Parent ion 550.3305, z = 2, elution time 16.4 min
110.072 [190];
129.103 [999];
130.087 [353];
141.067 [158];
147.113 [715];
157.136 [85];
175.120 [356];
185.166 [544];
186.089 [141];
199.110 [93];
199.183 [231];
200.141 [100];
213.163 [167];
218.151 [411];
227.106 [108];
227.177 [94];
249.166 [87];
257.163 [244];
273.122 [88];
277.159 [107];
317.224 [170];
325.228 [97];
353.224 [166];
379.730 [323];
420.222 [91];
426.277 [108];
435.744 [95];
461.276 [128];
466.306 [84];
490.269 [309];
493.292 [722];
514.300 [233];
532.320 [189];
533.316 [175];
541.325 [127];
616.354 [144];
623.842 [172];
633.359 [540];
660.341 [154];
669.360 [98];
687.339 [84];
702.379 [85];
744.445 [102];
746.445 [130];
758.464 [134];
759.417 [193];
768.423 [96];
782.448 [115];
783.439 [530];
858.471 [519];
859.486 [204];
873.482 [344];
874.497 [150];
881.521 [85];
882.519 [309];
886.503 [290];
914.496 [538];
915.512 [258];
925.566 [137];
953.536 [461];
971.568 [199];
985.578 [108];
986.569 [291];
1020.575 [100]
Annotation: 147.113 [y1] | 218.151 [y2] | 317.224 [y3] | 758.464 [y7] | 379.730 [y7²⁺] | 873.482 [y8] | 986.569 [y9] | 227.177 [b2] | 783.439 [b7] | 882.519 [b8] | 953.536 [b9] | 129.103 [y1-H2O] | 130.087 [y1-NH3] | 200.141 [y2-H2O] | 199.183 [a2] | 541.325 [parent-H2O²⁺]
Shortlist:
* ILDLRGDVAK (99%)
PTMs: none; Elemental formula: C48H86N14O15; Share of listed intensity explained: 38%; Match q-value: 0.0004; Source protein: Isoleucine--tRNA ligase (ileS, A0A8S0W560); Organism: Acididesulfobacillus acetoxydans

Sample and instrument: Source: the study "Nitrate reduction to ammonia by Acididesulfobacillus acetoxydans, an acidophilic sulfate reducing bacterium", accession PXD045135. The biological source of the sample is Acididesulfobacillus acetoxydans. The sample: strain: DSM 29876; material: cells; medium: anoxic basal medium with glycerol and yeast extract; time: mid-exponential phase; treatment: nitrate as electron acceptor (20 mM nitrate). enzyme=trypsin. Fragmentation by HCD; spectra measured on Orbitrap Exploris 480.